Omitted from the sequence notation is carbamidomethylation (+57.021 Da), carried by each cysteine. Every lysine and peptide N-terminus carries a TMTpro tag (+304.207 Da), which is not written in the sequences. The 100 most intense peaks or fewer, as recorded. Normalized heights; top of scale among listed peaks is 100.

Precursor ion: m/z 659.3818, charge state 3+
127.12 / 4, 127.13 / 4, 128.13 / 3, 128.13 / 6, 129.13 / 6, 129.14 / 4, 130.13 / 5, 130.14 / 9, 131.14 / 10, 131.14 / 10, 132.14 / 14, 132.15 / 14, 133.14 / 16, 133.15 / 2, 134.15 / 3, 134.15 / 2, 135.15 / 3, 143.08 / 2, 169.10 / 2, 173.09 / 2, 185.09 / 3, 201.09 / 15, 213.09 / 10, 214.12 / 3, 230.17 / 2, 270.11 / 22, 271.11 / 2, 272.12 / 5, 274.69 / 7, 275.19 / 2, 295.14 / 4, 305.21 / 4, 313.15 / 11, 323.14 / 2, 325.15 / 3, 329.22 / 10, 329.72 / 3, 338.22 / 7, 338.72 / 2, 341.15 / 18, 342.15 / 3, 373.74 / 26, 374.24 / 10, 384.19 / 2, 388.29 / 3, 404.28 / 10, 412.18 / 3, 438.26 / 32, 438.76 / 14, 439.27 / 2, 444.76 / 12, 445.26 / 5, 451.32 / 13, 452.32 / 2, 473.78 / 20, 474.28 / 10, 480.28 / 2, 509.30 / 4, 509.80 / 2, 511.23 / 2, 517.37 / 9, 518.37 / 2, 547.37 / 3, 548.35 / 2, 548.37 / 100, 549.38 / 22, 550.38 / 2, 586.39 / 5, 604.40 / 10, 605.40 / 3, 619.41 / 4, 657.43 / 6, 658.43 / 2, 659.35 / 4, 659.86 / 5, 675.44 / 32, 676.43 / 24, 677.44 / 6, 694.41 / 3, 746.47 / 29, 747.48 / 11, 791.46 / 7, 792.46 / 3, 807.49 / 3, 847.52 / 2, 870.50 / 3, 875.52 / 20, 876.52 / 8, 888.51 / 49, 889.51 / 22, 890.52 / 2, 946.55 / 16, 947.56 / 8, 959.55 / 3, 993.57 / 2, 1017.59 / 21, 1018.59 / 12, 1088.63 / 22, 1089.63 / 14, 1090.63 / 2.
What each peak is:
m/z 451.32: y1 +K
m/z 548.37: y2 +P
m/z 274.69: y2^2
m/z 619.41: y3 +A
m/z 791.46: y5 +DG
m/z 888.51: y6 +P
m/z 444.76: y6^2
m/z 959.55: y7 +A
m/z 480.28: y7^2
m/z 404.28: b1 +V
m/z 517.37: b2 +L
m/z 604.40: b3 +S
m/z 675.44: b4 +A
m/z 746.47: b5 +A
m/z 875.52: b6 +E
m/z 946.55: b7 +A
m/z 1017.59: b8 +A
m/z 1088.63: b9 +A
m/z 870.50: y6-18
m/z 586.39: b3-18
m/z 657.43: b4-18
m/z 847.52: a6
m/z 143.08: internal-AA
m/z 169.10: internal-AP
m/z 173.09: internal-AE-28
m/z 185.09: internal-PD-28
m/z 201.09: internal-AE
m/z 213.09: internal-PD
m/z 214.12: internal-AAA
m/z 270.11: internal-PDG
m/z 272.12: internal-AAE
m/z 341.15: internal-APDG
m/z 305.21: whole tag
m/z 127.12: reporter ion
m/z 127.13: reporter ion
m/z 128.13: reporter ion
m/z 128.13: reporter ion
m/z 129.13: reporter ion
m/z 129.14: reporter ion
m/z 130.13: reporter ion
m/z 130.14: reporter ion
m/z 131.14: reporter ion
m/z 131.14: reporter ion
m/z 132.14: reporter ion
m/z 132.15: reporter ion
m/z 133.14: reporter ion
m/z 133.15: reporter ion
m/z 134.15: reporter ion
m/z 134.15: reporter ion
m/z 135.15: reporter ion
m/z 271.11: internal-PDG iso1
m/z 275.19: y2^2 iso1
m/z 342.15: internal-APDG iso1
m/z 445.26: y6^2 iso1
m/z 452.32: y1 iso1
m/z 518.37: b2 iso1
m/z 549.38: y2 iso1
m/z 550.38: y2 iso2
m/z 605.40: b3 iso1
m/z 658.43: b4-18 iso1
m/z 676.43: b4 iso1
m/z 677.44: b4 iso2
m/z 747.48: b5 iso1
m/z 792.46: y5 iso1
m/z 876.52: b6 iso1
m/z 889.51: y6 iso1
m/z 890.52: y6 iso2
m/z 947.56: b7 iso1
m/z 1018.59: b8 iso1
m/z 1089.63: b9 iso1
m/z 1090.63: b9 iso2
Rank 1: VLSAAEAAAPDGAPK
Estimated confidence: almost certain, 99%
Mods: only the fixed ones; Elemental formula: C75[13C]14H148N18[15N]4O27; Calculated monoisotopic mass: 1975.1235 Da; Mass error: +0.0 ppm; Share of listed intensity explained: 79%; Backbone bonds with an ion: 13 of 14; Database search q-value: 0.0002

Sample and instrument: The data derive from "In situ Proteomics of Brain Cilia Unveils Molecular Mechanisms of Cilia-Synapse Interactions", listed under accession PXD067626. Sample: Mus musculus. Sample details: extract: streptavidin-enriched biotinylated proteins; fraction: fraction 5. Peptides were generated by digestion with trypsin. For these spectra the fragmentation method was HCD.